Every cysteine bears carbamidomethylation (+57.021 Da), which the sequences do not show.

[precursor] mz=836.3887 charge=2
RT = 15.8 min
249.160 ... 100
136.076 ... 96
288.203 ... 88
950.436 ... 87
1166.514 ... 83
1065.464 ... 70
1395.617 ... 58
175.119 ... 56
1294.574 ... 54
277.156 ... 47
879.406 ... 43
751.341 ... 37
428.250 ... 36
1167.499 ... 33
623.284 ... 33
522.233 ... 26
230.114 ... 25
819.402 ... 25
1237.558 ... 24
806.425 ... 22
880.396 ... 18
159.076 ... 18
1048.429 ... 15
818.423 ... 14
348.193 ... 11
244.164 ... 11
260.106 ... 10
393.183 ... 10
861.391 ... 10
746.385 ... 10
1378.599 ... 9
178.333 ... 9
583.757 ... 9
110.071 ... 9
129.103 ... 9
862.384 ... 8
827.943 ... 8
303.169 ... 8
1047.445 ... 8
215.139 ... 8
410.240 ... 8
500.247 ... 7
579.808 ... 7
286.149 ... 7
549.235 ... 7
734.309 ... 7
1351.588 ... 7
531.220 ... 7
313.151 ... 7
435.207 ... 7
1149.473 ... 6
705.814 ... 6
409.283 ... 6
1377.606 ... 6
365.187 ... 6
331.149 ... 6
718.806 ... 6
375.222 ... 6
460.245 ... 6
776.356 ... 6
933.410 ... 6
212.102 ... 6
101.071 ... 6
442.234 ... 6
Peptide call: YLTGATN[Deamidated]AQQTSMER, probability 0.99
Calculated monoisotopic mass: 1670.7570 Da; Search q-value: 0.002; Precursor neutral mass: 1670.763 Da; Order taken from the database: Y1-L2, G4-A5, M13-E14
Annotated peaks: immonium Q at 101.071; immonium Y at 136.076; internal-TG at 159.076; y1+ at 175.119; internal-QT-H2O at 212.102; internal-LT at 215.139; internal-QT at 230.114; a2+ at 249.160; b2+ at 277.156; y2-H2O+ at 286.149; y3+ at 435.207; y4+ at 522.233; y10++ at 583.757; y5+ at 623.284; y6-NH3+ at 734.309; y6+ at 751.341; b8-NH3+ at 776.356; y7-H2O+ at 861.391; y7-NH3+ at 862.384; y7+ at 879.406; y8-NH3+ at 933.410; y8+ at 950.436; y9-H2O+ at 1047.445; y9-NH3+ at 1048.429; y9+ at 1065.464; y10-NH3+ at 1149.473; y10+ at 1166.514; b12+ at 1237.558; y12+ at 1294.574; b13-NH3+ at 1351.588; y13-H2O+ at 1377.606; y13-NH3+ at 1378.599; y13+ at 1395.617

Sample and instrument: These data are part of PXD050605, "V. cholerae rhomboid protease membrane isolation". Sampled organism(s): Vibrio cholerae O1 biovar El Tor str. N16961. Recorded for this sample: strain: N16961; material: membrane fraction; fraction: gel band 10. The digesting enzyme was trypsin. Which instrument? Orbitrap Fusion Lumos.